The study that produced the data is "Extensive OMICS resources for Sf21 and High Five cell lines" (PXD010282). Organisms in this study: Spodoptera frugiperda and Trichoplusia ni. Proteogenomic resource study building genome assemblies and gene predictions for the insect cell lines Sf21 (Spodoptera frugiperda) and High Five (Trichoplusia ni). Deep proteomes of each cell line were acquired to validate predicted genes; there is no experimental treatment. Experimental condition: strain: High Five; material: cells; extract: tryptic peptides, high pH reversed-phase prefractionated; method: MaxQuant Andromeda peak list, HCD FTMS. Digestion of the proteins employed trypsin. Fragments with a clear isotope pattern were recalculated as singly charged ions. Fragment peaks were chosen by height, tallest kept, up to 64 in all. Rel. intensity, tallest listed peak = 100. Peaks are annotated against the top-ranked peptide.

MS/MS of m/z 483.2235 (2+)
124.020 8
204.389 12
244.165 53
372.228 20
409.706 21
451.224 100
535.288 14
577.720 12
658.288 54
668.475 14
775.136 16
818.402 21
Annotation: 244.165 y2, 372.228 y4, 535.288 y5, 818.402 y8, 409.706 y8++, 658.288 b7-CH4SO, 451.224 parent-CH4SO++
Peptide call: M[+15.9949]PDAYGAPK 99%
Modifications: oxidation on M1; Formula: C42H64N10O14S; Theoretical neutral mass: 964.4324 Da; Mass error: +0.0 ppm; Share of listed intensity explained: 82%; Backbone bonds with an ion: 4 of 8; Neutral mass: 964.432 Da